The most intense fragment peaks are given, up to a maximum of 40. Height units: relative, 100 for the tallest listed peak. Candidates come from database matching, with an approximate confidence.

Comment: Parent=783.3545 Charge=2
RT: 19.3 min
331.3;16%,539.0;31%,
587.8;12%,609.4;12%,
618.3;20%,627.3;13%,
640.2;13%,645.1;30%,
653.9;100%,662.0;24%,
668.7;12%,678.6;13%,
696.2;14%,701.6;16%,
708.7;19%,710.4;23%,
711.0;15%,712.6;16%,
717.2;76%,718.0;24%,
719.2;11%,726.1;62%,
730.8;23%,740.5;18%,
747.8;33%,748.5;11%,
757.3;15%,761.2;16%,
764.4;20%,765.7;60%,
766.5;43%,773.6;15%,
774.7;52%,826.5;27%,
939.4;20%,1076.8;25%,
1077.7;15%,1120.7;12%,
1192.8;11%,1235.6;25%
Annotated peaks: 331.3 is y3, 712.6 is y6, 826.5 is y7, 939.4 is y8, 1076.8 is y9, 539.0 is y9(2+), 662.0 is y11(2+), 726.1 is y12(2+), 627.3 is b5, 740.5 is b6, 1120.7 is b9, 1235.6 is b10, 618.3 is b10(2+), 653.9 is b11(2+), 710.4 is b12(2+), 774.7 is prec-18(2+), 1077.7 is y9+i
What it could be:
1. DQMDHLNHEDALK (0.99)
Chemical formula: C64H100N20O24S
Precursor mass error: +0.3 ppm
Explained intensity: 49%
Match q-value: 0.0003
Species: Bacillus subtilis
Observed mass: 1564.694 Da
Order taken from the database: M3-D4, H8-E9

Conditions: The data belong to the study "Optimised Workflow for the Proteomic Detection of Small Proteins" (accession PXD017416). Species of origin: Bacillus subtilis subsp. subtilis str. 168. It compares small protein enrichment on small-pore solid phase material, alternative proteases to trypsin (Lys-C, Arg-C, chymotrypsin) and a proteogenomic search database, and applies the protocol to cells grown under 14 conditions. Sample conditions: strain: 168 trp+; material: cells (intracellular proteins); extract: Lys-C digest; method: LTQ Orbitrap Elite, CID. The peptides come from proteins digested with trypsin. Peptide fragmentation: CID. Fragment tolerance: 0.5 m/z.